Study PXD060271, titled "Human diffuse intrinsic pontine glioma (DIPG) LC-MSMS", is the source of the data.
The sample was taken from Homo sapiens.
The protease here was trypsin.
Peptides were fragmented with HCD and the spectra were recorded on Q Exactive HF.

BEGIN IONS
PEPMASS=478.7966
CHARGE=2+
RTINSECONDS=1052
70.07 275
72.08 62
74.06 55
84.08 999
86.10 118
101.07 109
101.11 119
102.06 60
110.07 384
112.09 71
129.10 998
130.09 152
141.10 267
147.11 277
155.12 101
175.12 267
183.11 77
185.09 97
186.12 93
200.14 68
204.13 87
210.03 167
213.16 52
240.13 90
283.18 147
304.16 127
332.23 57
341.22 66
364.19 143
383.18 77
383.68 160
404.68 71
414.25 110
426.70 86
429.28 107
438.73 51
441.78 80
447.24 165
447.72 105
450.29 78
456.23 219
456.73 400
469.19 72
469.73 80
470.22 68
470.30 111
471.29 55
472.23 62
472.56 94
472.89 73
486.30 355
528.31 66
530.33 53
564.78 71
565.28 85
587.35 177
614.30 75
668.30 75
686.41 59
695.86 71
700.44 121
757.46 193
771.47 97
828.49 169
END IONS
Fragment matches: {"Imm-P": 70.07, "Imm-V": 72.08, "Imm-T": 74.06, "Imm-K-17": 84.08, "a1": 101.11, "y1-18": 129.10, "y1-17": 130.09, "y1": 147.11, "b2-17": 183.11, "b2": 200.14, "y2": 332.23, "b5": 471.29, "y4": 486.30, "y5": 587.35, "y7": 757.46, "y8": 828.49}
Peptide call: KAAVTPGK(cam)K
Posterior probability: 0.75
Alternatives: something else, 0.25